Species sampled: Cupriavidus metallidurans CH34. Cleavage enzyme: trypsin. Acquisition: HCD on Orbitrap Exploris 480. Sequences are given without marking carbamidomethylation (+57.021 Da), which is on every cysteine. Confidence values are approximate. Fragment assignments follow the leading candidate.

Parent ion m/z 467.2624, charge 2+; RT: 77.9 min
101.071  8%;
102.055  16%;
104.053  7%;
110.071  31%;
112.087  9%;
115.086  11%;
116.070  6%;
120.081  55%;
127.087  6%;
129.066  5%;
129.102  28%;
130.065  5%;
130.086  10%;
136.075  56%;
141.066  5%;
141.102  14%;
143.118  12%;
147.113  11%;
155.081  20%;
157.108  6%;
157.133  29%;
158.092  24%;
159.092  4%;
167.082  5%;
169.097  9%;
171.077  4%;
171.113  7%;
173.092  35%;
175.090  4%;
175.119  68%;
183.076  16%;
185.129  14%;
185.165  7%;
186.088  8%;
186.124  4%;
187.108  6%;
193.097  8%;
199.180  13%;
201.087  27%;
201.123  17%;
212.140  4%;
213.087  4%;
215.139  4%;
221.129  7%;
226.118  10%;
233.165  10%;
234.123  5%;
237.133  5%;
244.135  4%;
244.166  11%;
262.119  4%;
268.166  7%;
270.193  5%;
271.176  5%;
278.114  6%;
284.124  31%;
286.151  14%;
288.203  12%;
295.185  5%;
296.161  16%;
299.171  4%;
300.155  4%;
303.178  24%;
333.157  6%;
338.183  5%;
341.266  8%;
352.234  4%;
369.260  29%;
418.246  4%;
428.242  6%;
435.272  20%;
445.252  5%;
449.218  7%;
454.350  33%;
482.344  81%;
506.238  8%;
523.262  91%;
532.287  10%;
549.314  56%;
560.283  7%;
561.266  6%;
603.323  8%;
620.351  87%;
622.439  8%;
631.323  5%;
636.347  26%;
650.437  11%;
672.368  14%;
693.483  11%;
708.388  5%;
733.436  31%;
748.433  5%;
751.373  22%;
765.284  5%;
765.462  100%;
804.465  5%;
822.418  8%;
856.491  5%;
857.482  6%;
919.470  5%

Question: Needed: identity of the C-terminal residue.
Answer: It is arginine (R).

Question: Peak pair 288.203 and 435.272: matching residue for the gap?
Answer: The gap amounts to 147.069; the matching residue is phenylalanine (F) at residue mass 147.068.

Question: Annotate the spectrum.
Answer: y1 175.119; y2 288.203; y3 435.272; y4 549.314; y5 620.351; y6 733.436; y7 804.465; b2 201.087; y1-H2O 157.108; y1-NH3 158.092; y2-NH3 271.176; y3-NH3 418.246; y4-NH3 532.287; y5-NH3 603.323; b2-H2O 183.076; b3-H2O 296.161; a1 102.055; a2 173.092; LAN internal 299.171; ANF internal 333.157; immonium R-NH3 112.087; immonium F 120.081

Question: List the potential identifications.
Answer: EALANFLR
Confidence: 99%
Lower-ranked matches: none in contention
Probable second peptide in the scan: RLVIPADLGYGAR/3 at m/z 467.61, with b2 270.193; y3 303.178; b3 369.260; b4 482.344; y5 523.262; y6 636.347; b6 650.437; y7 751.373; b7 765.462